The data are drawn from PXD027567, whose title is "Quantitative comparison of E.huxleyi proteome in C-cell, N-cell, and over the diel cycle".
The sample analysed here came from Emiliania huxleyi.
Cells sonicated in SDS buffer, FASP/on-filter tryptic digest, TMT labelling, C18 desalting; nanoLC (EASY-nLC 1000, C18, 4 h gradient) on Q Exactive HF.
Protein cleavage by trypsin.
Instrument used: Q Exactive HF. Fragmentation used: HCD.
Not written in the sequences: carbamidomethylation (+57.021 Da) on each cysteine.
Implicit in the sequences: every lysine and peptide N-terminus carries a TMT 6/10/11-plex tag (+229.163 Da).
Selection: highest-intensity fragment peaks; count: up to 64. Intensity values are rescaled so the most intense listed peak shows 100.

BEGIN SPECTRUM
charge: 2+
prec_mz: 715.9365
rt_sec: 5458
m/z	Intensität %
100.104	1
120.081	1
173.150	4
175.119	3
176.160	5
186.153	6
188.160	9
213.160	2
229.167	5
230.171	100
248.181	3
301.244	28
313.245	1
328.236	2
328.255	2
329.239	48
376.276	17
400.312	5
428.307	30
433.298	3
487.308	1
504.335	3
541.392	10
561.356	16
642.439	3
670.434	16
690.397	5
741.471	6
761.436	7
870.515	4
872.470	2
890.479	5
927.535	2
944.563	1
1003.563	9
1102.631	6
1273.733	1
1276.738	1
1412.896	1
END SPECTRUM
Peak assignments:
- internal VL, 213.16
- whole tag, 230.17
- a1+, 301.24
- b1+, 329.24
- y1+, 376.28
- a2+, 400.31
- b2+, 428.31
- y2-NH3+, 487.31
- y2+, 504.34
- b3+, 541.39
- y3+, 561.36
- a4+, 642.44
- b4+, 670.43
- y4+, 690.40
- b5+, 741.47
- y5+, 761.44
- b6+, 870.52
- y6-H2O+, 872.47
- y6+, 890.48
- b7+, 927.54
- y7+, 1003.56
- y8+, 1102.63
Call: VVLEAEGQK (confidence 99%)
PTMs: only the fixed ones
Precursor mass error: +2.7 ppm
Bond coverage: 8 of 8
Order not fixed by the main ion series: none